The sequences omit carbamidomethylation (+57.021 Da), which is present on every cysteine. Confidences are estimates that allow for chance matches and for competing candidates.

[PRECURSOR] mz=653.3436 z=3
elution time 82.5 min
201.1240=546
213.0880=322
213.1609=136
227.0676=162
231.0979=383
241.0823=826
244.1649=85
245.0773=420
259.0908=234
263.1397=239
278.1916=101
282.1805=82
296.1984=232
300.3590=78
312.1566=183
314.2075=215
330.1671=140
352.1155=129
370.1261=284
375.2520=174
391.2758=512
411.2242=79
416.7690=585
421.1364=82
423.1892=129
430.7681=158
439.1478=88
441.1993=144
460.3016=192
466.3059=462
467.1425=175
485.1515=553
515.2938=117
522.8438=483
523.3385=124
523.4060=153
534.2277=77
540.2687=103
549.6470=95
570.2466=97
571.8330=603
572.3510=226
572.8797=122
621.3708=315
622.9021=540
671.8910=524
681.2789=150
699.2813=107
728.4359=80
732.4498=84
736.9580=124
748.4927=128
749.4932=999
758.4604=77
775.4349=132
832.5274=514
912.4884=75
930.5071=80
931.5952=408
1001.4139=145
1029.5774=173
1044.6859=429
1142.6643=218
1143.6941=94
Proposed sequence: EEEDITVLVT(ph)PEK(+4)PLR(+6)
Match confidence: confident, 99%
Modified residues: phosphorylation on T10, a SILAC label on K13 and a heavy SILAC label on R16
Theoretical neutral mass: 1957.0054 Da
Mass error: +1.8 ppm
Protein's organism: Homo sapiens
Residues the ladder does not order: E3-D4, P11-E12, P14-R16
Interpreted peaks:
- int TV, 201.1240
- int VL, 213.1609
- int ED-H2O, 227.0676
- a2, 231.0979
- b2-H2O, 241.0823
- int ED, 245.0773
- b2, 259.0908
- int ITV-H2O, 296.1984
- int DIT-H2O, 312.1566
- int ITV, 314.2075
- int DIT, 330.1671
- b3-H2O, 370.1261
- y6++, 375.2520
- y3, 391.2758
- y7-H3PO4++, 416.7690
- y8-H3PO4++, 466.3059
- b4-H2O, 485.1515
- y8++, 515.2938
- y9-H3PO4++, 522.8438
- y4, 523.4060
- y9++, 571.8330
- y10++, 621.3708
- y11-H3PO4++, 622.9021
- y11++, 671.8910
- b6-H2O, 699.2813
- y12++, 728.4359
- y13-H3PO4++, 736.9580
- y6, 749.4932
- y7-H3PO4, 832.5274
- y7-H2O, 912.4884
- y7, 930.5071
- y8-H3PO4, 931.5952
- y8, 1029.5774
- y9-H3PO4, 1044.6859
- y9, 1142.6643

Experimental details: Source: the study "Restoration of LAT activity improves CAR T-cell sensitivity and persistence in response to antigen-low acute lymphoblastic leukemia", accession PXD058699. The sample derives from Homo sapiens. Digested with trypsin. Acquired on Q Exactive HF-X with HCD.